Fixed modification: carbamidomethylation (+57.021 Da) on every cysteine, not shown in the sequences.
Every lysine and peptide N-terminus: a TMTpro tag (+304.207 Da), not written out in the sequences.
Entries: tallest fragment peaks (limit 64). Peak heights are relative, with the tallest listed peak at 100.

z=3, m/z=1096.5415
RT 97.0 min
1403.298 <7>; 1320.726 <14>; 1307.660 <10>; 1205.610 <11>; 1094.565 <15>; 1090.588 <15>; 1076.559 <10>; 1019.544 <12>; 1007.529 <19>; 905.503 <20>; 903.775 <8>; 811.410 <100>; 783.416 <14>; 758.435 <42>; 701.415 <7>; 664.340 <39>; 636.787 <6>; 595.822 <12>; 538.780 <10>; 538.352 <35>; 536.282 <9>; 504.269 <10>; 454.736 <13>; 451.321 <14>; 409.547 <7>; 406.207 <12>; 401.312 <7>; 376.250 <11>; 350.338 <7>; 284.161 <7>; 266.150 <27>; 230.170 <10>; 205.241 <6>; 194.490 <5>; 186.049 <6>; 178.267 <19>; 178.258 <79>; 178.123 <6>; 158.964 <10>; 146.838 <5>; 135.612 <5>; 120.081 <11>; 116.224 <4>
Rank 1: ACQFPVSLLEECSGVTDANFGYSK
Reliability: 90%
Chemical formula: C132[13C]14H225N31[15N]4O46S2
Explained intensity: 62%
Backbone bonds with an ion: 15 of 23
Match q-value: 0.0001
Protein's organism: Mus musculus
Observed mass: 3286.603 Da
Order not shown by the fragments: P5-V6, E10-T16
Peak assignments:
ion	m/z
immonium F	120.081
internal PVS-18	266.150
internal PVS	284.161
b1	376.250
y1	451.321
b2	536.282
y2	538.352
b3	664.340
y3	701.415
y4	758.435
a4	783.416
b4	811.410
y5	905.503
b6	1007.529
y6	1019.544
b7-18	1076.559
y7	1090.588
b7	1094.565
y8	1205.610
b9	1320.726

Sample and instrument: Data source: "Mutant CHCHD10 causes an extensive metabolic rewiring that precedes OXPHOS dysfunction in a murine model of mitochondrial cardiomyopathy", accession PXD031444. The sample comes from Mus musculus. Sample details: material: heart. The digest was prepared with trypsin. Fragmentation was carried out by HCD, with Orbitrap Fusion Lumos as the instrument.